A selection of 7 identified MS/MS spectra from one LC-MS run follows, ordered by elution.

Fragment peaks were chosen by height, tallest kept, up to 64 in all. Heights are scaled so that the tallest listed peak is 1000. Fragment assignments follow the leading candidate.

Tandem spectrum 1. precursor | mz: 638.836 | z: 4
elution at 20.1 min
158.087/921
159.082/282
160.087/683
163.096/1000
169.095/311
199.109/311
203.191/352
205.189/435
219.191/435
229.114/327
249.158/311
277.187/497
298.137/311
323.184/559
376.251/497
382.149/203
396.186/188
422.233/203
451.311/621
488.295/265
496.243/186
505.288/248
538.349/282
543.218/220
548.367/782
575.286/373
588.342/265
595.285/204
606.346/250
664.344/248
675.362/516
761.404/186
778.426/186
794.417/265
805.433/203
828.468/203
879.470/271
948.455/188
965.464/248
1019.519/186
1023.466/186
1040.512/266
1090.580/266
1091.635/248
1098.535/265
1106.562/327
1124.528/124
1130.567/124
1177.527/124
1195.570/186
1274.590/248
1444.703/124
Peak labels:
y1 +K(+304.21): 451.311
y2 +P: 548.367
y8: 1090.580
b1 +(+304.21)-A: 376.251
b2 +E: 505.288
b3 +T: 606.346
b8: 1023.466
b9 +T: 1124.528
b10 +A: 1195.570
y18-NH3²⁺: 965.464
b4-H2O: 675.362
b7-H2O: 948.455
b11-H2O: 1274.590
b13-H2O: 1444.703
internal PEA: 298.137
Putative IDs:
1) (+304.21)-AETSEGSGTAPAVPEASASPK(+304.21)	strong
Modifications: an iTRAQ 8-plex tag on the N-terminus and an iTRAQ 8-plex tag on K21
Monoisotopic mass: 2551.3227 Da
Bonds covered: 9 of 20

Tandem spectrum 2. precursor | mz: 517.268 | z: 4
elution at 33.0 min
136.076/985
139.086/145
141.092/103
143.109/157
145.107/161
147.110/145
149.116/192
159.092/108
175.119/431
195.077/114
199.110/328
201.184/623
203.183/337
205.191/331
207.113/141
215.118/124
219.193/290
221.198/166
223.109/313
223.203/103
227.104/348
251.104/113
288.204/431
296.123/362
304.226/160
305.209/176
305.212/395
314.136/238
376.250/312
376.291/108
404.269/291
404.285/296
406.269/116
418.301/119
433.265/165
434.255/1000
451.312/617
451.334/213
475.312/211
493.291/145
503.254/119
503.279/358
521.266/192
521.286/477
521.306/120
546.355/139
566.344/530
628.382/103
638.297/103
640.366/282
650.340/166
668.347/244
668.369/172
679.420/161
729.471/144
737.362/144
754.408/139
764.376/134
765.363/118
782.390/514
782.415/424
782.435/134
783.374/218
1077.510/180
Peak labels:
y1 +K(+304.21): 451.312
y2 +D: 566.344
y3 +L: 679.420
b1 +(+304.21)-E: 434.255
b2 +S: 521.286
b3 +F: 668.347
b4 +N: 782.390
y6-NH3²⁺: 521.266
b2-H2O: 503.279
b3-H2O: 650.340
b4-H2O: 764.376
b4-NH3: 765.363
b7-H2O: 1077.510
a2: 493.291
immonium Y: 136.076
whole tag: 305.209
Putative IDs:
1) (+304.21)-ESFNPESYELDK(+304.21)	very strong
Modifications: an iTRAQ 8-plex tag on the N-terminus and an iTRAQ 8-plex tag on K12
Monoisotopic mass: 2065.0465 Da
Bonds covered: 7 of 11

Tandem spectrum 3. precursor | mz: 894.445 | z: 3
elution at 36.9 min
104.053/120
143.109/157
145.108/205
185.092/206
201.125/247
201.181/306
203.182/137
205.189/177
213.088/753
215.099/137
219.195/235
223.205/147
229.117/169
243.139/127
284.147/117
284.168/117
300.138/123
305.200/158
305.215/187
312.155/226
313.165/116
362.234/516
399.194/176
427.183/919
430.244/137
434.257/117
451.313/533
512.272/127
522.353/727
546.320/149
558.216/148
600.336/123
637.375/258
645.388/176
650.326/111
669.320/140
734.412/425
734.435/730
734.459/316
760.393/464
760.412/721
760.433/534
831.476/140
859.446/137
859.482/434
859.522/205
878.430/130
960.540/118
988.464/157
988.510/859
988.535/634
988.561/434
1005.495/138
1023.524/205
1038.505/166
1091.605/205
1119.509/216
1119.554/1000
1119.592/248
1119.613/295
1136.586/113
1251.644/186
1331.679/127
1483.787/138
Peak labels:
y1 +K(+304.21): 451.313
y2 +A: 522.353
y3 +D: 637.375
y4 +P: 734.435
y6 +EC(+57.02): 1023.524
y7 +L: 1136.586
b1 +(+304.21)-G: 362.234
b3 +PS: 546.320
b4 +V: 645.388
b5 +D: 760.412
b6 +V: 859.482
b7 +E: 988.535
b8 +M: 1119.554
y6-H2O: 1005.495
internal PDV: 312.155
internal PDVD: 427.183
immonium M: 104.053
whole tag: 305.215
Putative IDs:
1) (+304.21)-GPSVDVEMPDVDLEC(+57.02)PDAK(+304.21)	very strong
Modifications: an iTRAQ 8-plex tag on the N-terminus, carbamidomethylation on C15 and an iTRAQ 8-plex tag on K19
Monoisotopic mass: 2680.3185 Da
Bonds covered: 13 of 18

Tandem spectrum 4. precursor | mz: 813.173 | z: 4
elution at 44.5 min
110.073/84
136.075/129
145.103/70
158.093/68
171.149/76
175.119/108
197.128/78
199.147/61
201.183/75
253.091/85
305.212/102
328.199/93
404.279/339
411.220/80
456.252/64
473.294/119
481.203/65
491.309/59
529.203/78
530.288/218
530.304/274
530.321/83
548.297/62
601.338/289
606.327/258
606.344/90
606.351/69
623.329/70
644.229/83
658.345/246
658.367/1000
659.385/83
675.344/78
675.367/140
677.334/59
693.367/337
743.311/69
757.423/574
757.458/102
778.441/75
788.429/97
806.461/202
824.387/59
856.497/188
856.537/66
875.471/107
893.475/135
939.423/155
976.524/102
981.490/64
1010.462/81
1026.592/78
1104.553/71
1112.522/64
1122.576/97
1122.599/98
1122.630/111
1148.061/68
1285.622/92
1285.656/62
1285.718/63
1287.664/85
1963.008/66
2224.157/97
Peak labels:
y1 +R: 175.119
y6: 530.304
y7 +A: 601.338
y8 +G: 658.367
y9 +V: 757.423
y10 +V: 856.497
y12 +AV: 1026.592
y19³⁺: 623.329
b1 +(+304.21)-V: 404.279
b2 +S: 491.309
b3 +D: 606.344
b4 +S: 693.367
b5 +I: 806.461
b6 +S: 893.475
b8 +TQ: 1122.599
b9 +Y: 1285.656
b15²⁺: 981.490
b17²⁺ +FD: 1112.522
b18²⁺ +A: 1148.061
y1-NH3: 158.093
y3-NH3: 328.199
y5-NH3: 456.252
b2-H2O: 473.294
b4-H2O: 675.367
b6-H2O: 875.471
b7-H2O: 976.524
b21-H2O²⁺: 1287.664
internal PV: 197.128
internal DH: 253.091
internal PVVD: 411.220
internal VDHE: 481.203
internal DHEF: 529.203
immonium H: 110.073
immonium Y: 136.075
whole tag: 305.212
Putative IDs:
1) (+304.21)-VSDSISTQYPVVDHEFDAVVVGAGGAGLR	very strong
Modifications: an iTRAQ 8-plex tag on the N-terminus
Monoisotopic mass: 3248.6620 Da
Bonds covered: 18 of 28

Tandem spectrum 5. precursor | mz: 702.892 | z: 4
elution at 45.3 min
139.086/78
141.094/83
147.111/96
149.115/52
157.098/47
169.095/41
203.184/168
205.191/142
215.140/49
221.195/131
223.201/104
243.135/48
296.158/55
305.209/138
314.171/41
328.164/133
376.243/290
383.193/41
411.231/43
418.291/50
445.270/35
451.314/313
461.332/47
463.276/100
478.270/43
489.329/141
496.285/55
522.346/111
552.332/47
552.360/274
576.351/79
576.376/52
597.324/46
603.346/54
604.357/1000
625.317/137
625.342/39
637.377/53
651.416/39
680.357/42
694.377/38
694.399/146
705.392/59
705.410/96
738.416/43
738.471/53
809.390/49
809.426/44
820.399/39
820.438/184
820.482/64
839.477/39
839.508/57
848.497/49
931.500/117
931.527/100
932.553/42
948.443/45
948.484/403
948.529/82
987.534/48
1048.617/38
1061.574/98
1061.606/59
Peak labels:
y1 +K(+304.21): 451.314
y2 +T: 552.360
y4 +SV: 738.471
y5 +T: 839.508
b1 +(+304.21)-A: 376.243
b2 +L: 489.329
b3 +D: 604.357
b5 +PF: 848.497
b7 +TV: 1048.617
b6-H2O: 931.527
a2: 461.332
a3: 576.376
a5: 820.482
internal PPT: 296.158
internal PPTSLE: 625.317
whole tag: 305.209
Putative IDs:
1) (+304.21)-ALDPFTVPSPPTSLEITSVTK(+304.21)	strong
Modifications: an iTRAQ 8-plex tag on the N-terminus and an iTRAQ 8-plex tag on K21
Monoisotopic mass: 2807.5782 Da
Bonds covered: 9 of 20

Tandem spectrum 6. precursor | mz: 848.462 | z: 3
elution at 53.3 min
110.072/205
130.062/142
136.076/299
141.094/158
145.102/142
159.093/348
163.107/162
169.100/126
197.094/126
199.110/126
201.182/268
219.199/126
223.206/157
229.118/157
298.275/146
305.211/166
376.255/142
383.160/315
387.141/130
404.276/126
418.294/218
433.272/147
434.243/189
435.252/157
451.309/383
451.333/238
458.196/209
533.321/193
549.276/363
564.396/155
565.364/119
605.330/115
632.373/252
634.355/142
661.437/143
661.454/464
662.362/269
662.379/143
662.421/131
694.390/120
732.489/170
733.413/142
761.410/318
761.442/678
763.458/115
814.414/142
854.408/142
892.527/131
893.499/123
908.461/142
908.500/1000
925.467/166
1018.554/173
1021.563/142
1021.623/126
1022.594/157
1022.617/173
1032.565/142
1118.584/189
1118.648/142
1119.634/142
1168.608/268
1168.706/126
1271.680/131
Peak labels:
y1 +K(+304.21): 451.309
y2 +L: 564.396
y3 +P: 661.454
y4 +A: 732.489
y5 +C(+57.02): 892.527
y6 +E: 1021.563
b2 +(+304.21)-ED: 549.276
b3 +L: 662.362
b4 +V: 761.442
b5 +F: 908.500
immonium W: 159.093
whole tag: 305.211
Putative IDs:
1) (+304.21)-EDLVFIFWAPEC(+57.02)APLK(+304.21)	very strong
Modifications: an iTRAQ 8-plex tag on the N-terminus, carbamidomethylation on C12 and an iTRAQ 8-plex tag on K16
Monoisotopic mass: 2542.3755 Da
Bonds covered: 10 of 15

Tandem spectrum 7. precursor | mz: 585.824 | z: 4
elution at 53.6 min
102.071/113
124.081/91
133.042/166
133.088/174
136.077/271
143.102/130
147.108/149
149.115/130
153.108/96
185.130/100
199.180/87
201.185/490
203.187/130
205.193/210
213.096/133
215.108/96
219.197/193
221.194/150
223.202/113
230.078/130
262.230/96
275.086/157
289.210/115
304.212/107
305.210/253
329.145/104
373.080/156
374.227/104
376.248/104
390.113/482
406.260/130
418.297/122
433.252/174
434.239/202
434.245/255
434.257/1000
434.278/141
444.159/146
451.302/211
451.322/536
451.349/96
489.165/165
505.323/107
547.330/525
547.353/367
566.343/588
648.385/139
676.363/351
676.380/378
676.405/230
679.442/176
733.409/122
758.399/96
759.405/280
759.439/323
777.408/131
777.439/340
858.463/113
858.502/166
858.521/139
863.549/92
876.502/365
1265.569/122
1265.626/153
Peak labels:
y1 +K(+304.21): 451.322
y2 +D: 566.343
y3 +L: 679.442
y5 +AL: 863.549
b1 +(+304.21)-E: 434.257
b2 +L: 547.330
b3 +E: 676.380
b4 +T: 777.439
b5 +V: 876.502
b4-H2O: 759.405
b5-H2O: 858.502
a1: 406.260
a3: 648.385
internal NDV: 329.145
immonium C(cam): 133.042
Putative IDs:
1) (+304.21)-ELETVC(+57.02)NDVLALLDK(+304.21)	very strong
Modifications: an iTRAQ 8-plex tag on the N-terminus, carbamidomethylation on C6 and an iTRAQ 8-plex tag on K15
Monoisotopic mass: 2339.2868 Da
Bonds covered: 9 of 14

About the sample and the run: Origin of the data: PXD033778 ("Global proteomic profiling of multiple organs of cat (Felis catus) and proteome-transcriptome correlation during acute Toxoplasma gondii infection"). The sample originates from Felis catus. Conditions of this sample: time: 7 days post-infection. Proteins were cut into peptides with trypsin. The spectra were recorded on TripleTOF 5600.